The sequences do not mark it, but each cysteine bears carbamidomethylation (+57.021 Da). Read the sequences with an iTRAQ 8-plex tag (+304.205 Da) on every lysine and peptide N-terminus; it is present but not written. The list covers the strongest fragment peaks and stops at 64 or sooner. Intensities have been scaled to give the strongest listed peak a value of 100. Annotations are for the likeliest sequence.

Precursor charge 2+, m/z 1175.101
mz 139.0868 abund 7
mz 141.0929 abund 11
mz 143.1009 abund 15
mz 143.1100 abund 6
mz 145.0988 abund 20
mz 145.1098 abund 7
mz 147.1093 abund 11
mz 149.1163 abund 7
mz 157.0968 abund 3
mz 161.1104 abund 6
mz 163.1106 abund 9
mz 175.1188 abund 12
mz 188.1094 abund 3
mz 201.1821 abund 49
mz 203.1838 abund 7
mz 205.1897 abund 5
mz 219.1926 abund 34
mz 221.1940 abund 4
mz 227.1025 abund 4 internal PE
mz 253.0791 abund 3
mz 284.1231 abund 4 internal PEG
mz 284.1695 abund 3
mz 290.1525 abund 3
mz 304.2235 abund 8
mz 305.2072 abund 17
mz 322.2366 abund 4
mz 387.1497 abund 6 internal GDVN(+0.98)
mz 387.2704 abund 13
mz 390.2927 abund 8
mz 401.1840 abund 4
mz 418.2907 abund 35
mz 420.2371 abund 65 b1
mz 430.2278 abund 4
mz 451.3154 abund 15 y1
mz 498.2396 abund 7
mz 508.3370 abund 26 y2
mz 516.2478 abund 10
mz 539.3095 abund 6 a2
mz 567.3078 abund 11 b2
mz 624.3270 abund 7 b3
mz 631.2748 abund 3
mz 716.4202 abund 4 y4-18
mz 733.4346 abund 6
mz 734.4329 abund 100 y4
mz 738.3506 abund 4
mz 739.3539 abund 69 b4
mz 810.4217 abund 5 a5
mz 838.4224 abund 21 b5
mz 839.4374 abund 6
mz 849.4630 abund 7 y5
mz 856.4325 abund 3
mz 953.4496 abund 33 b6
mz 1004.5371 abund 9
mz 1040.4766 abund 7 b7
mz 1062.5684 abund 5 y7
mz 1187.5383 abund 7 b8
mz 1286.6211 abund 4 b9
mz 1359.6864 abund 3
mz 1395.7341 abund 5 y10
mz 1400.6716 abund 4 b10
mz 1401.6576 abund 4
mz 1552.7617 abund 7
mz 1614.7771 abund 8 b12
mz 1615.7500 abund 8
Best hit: DFGDVN(+0.98)SFVNVDPEGK isolated at M+1 90%
Monoisotopic mass: 2347.1793 Da | Observed mass: 2348.187 Da (M+1 peak) | Order not shown by the fragments: P13-E14

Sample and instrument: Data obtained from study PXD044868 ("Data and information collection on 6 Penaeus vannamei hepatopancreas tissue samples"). The biological source of the sample is Penaeus vannamei. Conditions of this sample: material: hepatopancreas; treatment: white spot syndrome virus infection; time: 12 h post infection. Cleavage enzyme: trypsin. Source instrument: Q Exactive HF.